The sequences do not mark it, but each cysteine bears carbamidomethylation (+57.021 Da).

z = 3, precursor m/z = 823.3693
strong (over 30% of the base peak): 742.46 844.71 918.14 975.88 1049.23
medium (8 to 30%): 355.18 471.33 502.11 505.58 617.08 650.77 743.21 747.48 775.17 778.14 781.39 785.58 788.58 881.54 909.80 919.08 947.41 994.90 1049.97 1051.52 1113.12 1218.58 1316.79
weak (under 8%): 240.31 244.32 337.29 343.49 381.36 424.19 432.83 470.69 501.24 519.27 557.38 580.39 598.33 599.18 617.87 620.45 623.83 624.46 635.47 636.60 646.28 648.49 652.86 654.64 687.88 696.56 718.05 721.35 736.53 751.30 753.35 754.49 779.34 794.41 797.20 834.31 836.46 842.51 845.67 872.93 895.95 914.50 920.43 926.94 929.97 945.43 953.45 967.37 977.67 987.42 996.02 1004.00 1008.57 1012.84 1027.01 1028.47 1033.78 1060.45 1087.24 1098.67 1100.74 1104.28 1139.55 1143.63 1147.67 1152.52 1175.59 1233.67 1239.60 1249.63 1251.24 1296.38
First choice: NEKFDFGHWGHCREYTSAAR
Est. probability: 0.99
Runners-up: -
Modified residues: only the fixed ones; Calculated mass: 2467.0876 Da; Matched intensity: 47%; Precursor neutral mass: 2467.086 Da
Peak identities: {"b3-NH3": 355.18, "b4-H2O": 501.24, "b4-NH3": 502.11, "b4": 519.27, "y16+++": 650.77, "y18+++": 742.46, "y12++": 747.48, "b6": 781.39, "y19+++": 785.58, "y14++": 844.71, "y15++": 918.14, "a8": 947.41, "y8": 953.45, "y16++": 975.88, "y17++": 1049.23, "y18++": 1113.12, "b10": 1218.58}

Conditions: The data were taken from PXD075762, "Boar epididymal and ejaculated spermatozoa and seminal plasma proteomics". The origin of the sample is Sus scrofa domesticus. The proteins underwent trypsin digestion. MS/MS on LTQ Orbitrap Velos, fragmentation by CID. Fragment m/z values are accurate only to about 0.5.